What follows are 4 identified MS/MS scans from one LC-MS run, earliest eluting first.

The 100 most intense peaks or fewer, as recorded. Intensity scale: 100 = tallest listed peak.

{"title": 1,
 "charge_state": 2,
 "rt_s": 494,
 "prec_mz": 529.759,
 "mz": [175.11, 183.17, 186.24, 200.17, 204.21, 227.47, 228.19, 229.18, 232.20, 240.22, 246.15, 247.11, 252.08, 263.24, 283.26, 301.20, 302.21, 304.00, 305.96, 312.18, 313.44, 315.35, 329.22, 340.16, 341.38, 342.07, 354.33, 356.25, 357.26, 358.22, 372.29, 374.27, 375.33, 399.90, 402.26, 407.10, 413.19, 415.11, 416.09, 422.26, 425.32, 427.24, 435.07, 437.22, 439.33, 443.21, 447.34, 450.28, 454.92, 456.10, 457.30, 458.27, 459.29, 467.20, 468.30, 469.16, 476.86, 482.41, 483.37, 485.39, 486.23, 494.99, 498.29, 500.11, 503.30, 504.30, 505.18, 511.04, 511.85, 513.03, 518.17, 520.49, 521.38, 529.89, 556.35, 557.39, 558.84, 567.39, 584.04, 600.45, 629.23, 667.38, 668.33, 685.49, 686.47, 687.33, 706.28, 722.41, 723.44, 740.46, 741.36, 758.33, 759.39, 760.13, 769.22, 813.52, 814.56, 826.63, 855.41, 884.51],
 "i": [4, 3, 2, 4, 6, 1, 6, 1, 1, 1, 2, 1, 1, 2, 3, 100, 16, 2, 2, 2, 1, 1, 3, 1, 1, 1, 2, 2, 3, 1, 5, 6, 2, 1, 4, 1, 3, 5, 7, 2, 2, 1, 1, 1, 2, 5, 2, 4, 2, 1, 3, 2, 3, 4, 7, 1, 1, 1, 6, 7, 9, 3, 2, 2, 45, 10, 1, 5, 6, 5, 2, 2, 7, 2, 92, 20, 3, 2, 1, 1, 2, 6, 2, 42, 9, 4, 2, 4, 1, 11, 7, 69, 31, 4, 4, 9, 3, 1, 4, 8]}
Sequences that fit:
1. SSAQEPSAPGK, 99%
Peaks accounted for: 175.11 -> b(2) | 186.24 -> y(2)-H2O | 204.21 -> y(2) | 228.19 -> b(3)-H2O | 246.15 -> b(3) | 283.26 -> y(3)-H2O | 301.20 -> y(3) | 356.25 -> b(4)-H2O | 357.26 -> b(4)-NH3 | 372.29 -> y(4) | 374.27 -> b(4) | 375.33 -> b(4) isotope | 459.29 -> y(5) | 486.23 -> b(5)-NH3 | 503.30 -> b(5) | 504.30 -> b(5) isotope | 556.35 -> y(6) | 557.39 -> y(6) isotope | 667.38 -> y(7)-H2O | 685.49 -> y(7) | 686.47 -> y(7) isotope | 740.46 -> b(8)-H2O | 758.33 -> b(8) | 759.39 -> b(8) isotope | 813.52 -> y(8) | 814.56 -> y(8) isotope | 855.41 -> b(9)

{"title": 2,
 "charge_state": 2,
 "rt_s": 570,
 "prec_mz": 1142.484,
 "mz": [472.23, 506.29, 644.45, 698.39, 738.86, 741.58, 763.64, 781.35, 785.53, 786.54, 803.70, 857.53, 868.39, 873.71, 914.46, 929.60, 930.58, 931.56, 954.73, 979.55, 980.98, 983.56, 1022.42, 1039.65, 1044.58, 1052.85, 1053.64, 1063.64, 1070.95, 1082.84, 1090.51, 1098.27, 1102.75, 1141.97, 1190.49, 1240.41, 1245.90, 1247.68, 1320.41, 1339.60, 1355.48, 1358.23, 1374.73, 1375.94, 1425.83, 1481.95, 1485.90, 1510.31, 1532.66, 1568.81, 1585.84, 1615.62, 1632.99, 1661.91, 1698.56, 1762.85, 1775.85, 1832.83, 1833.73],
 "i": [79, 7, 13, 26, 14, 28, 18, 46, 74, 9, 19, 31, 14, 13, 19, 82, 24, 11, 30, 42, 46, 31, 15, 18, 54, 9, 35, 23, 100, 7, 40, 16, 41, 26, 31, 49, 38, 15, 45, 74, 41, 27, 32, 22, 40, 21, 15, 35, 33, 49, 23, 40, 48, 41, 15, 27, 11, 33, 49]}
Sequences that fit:
1. EHSVAGAEEEGGSDGSSPEAEPR, 90%
Peaks accounted for: 472.23 -> y(4) | 506.29 -> b(5)-H2O | 698.39 -> y(6) | 763.64 -> b(8)-H2O | 781.35 -> b(8) | 785.53 -> y(7) | 786.54 -> y(7) isotope | 929.60 -> y(9) | 930.58 -> y(9) isotope | 1039.65 -> b(10) | 1044.58 -> y(10) | 1245.90 -> y(13) | 1355.48 -> b(14) | 1374.73 -> y(14) | 1568.81 -> b(17)-H2O | 1632.99 -> y(16)

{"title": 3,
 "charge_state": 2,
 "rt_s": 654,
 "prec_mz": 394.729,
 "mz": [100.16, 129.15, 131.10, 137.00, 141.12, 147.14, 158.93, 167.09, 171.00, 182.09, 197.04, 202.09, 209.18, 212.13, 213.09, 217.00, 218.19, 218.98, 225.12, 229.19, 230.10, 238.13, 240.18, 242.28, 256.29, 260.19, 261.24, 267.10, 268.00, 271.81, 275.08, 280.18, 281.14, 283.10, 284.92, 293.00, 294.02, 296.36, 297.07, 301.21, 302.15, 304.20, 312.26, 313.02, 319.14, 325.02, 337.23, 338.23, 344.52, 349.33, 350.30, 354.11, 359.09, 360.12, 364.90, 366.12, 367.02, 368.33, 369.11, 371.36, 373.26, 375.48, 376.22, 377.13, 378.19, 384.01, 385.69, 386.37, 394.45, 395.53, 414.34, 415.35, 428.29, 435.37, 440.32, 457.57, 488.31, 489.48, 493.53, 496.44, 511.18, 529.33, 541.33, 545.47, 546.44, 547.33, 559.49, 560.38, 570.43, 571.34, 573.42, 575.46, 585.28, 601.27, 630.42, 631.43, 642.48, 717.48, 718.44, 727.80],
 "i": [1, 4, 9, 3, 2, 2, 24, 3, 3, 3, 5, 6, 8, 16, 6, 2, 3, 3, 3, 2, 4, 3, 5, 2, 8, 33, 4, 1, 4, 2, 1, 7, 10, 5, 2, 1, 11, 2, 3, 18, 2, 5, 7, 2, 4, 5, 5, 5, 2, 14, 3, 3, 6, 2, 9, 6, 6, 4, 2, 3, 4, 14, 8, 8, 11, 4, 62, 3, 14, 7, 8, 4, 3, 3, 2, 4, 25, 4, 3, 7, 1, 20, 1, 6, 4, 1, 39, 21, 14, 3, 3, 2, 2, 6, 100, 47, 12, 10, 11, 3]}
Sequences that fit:
1. ASAALDIK, 99%
Peaks accounted for: 131.10 -> a(2) | 158.93 -> b(2) | 202.09 -> a(3) | 212.13 -> b(3)-H2O | 230.10 -> b(3) | 260.19 -> y(2) | 301.21 -> b(4) | 375.48 -> y(3) | 385.69 -> parent-H2O++ | 414.34 -> b(5) | 488.31 -> y(4) | 489.48 -> y(4) isotope | 529.33 -> b(6) | 559.49 -> y(5) | 630.42 -> y(6) | 631.43 -> y(6) isotope | 642.48 -> b(7) | 717.48 -> y(7)

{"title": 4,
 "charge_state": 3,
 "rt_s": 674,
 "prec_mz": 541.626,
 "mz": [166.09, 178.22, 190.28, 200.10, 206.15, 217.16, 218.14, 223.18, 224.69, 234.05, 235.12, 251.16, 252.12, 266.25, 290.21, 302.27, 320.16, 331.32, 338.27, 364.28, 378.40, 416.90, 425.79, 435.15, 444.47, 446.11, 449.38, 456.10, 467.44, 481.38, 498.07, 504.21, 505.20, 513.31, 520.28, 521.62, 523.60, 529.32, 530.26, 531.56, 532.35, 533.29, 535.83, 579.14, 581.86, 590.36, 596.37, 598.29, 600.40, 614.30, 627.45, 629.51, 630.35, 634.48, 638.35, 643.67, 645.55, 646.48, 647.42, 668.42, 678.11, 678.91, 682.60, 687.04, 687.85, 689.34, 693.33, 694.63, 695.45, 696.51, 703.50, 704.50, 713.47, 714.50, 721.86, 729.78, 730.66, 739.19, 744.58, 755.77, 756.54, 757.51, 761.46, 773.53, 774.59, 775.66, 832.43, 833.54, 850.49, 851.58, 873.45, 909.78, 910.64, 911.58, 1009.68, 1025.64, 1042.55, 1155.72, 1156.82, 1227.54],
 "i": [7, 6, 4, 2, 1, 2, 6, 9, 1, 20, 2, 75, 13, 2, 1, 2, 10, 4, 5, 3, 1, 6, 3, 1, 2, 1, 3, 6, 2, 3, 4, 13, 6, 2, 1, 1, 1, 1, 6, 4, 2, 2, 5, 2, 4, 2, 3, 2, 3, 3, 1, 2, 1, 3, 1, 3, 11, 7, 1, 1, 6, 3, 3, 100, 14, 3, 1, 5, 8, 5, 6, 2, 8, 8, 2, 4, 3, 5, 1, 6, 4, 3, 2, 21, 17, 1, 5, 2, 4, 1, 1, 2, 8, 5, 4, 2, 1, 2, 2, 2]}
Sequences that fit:
1. IHSEFVHQNSLLAK, 99%
Peaks accounted for: 218.14 -> y(2) | 234.05 -> b(4)++ | 251.16 -> b(2) | 320.16 -> b(3)-H2O | 331.32 -> y(3) | 338.27 -> b(3) | 449.38 -> b(4)-H2O | 456.10 -> y(8)++ | 504.21 -> y(13)+++ | 531.56 -> y(5) | 596.37 -> b(5)-H2O | 614.30 -> b(5) | 643.67 -> y(11)++ | 645.55 -> y(6) | 687.04 -> y(12)++ | 695.45 -> b(6)-H2O | 696.51 -> b(6)-H2O isotope | 703.50 -> b(12)++ | 713.47 -> b(6) | 739.19 -> b(13)++ | 773.53 -> y(7) | 850.49 -> b(7) | 851.58 -> b(7) isotope | 910.64 -> y(8) | 911.58 -> y(8) isotope | 1009.68 -> y(9) | 1156.82 -> y(10)

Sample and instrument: Peptides were produced with trypsin as the protease. Which instrument? LTQ Orbitrap Elite. Fragment tolerance: 0.5 m/z.